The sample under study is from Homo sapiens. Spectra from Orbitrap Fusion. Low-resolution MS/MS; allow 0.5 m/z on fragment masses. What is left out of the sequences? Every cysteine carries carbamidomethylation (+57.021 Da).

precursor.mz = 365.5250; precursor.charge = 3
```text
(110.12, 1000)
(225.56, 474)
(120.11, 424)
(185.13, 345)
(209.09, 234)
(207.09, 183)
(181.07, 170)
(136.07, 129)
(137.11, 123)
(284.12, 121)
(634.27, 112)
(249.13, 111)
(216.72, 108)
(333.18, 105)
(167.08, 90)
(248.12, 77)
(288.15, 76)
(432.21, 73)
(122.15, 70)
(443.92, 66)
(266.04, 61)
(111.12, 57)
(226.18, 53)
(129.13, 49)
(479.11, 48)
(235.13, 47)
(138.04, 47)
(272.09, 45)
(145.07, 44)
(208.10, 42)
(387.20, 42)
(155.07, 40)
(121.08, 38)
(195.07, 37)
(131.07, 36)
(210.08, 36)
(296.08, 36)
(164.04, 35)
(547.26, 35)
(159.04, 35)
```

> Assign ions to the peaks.
110.12 is imm. H | 120.11 is imm. F | 167.08 is y1-H2O | 181.07 is a2 | 185.13 is y1 | 209.09 is b2 | 225.56 is y3²⁺ | 296.08 is b3 | 333.18 is y2-H2O | 443.92 is y7²⁺ | 634.27 is y5-H2O

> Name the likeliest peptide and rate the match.
HASFSDVR(+10.01)R(+10.01)
Certainty: firm, 98%

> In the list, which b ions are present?
b2 and b3.